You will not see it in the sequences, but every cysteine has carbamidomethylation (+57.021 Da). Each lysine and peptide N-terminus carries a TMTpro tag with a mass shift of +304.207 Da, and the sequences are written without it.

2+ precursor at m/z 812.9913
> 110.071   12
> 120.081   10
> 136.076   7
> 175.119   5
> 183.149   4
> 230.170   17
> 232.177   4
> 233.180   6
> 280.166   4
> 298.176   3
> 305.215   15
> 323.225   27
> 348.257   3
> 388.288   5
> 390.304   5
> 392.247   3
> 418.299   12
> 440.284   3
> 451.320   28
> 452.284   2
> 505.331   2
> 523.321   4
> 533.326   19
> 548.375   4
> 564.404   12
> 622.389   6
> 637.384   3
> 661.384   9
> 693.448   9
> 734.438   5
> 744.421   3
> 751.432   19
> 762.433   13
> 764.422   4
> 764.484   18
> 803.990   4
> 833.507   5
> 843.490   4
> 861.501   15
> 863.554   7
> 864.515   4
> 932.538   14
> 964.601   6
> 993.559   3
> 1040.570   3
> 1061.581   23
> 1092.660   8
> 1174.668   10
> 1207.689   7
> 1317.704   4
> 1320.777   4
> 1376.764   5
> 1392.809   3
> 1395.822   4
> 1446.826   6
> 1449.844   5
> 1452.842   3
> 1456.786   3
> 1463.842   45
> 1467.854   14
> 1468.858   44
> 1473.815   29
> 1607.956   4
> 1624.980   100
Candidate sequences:
1. LDQTVAELK (prob. 0.99)
Formula: C60[13C]14H127N13[15N]4O22
Calculated monoisotopic mass: 1623.9693 Da
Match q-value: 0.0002
Organism: Rattus norvegicus
Stretches of unproven order: none
Assigned peaks: 451.320 [y(1) +K]; 564.404 [y(2) +L]; 693.448 [y(3) +E]; 764.484 [y(4) +A]; 863.554 [y(5) +V]; 964.601 [y(6) +T]; 1092.660 [y(7) +Q]; 1207.689 [y(8) +D]; 418.299 [b(1) +L]; 533.326 [b(2) +D]; 661.384 [b(3) +Q]; 762.433 [b(4) +T]; 861.501 [b(5) +V]; 932.538 [b(6) +A]; 1061.581 [b(7) +E]; 1174.668 [b(8) +L]; 744.421 [b(4)-H2O]; 843.490 [b(5)-H2O]; 390.304 [a(1)]; 505.331 [a(2)]; 734.438 [a(4)]; 833.507 [a(5)]; 803.990 [precursor-H2O++]; 1624.980 [precursor]; 305.215 [whole tag]

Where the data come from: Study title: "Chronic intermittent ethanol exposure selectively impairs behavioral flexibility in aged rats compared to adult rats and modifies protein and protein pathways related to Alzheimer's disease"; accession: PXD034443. In terms of species, the sample is from Rattus norvegicus. Sample conditions: material: hippocampus; time: young adult (8 weeks old at start); tmt mix: ethanol gavage and water gavage rats; fraction: 3. The protease here was trypsin. Measurements were performed with Q Exactive HF as the instrument.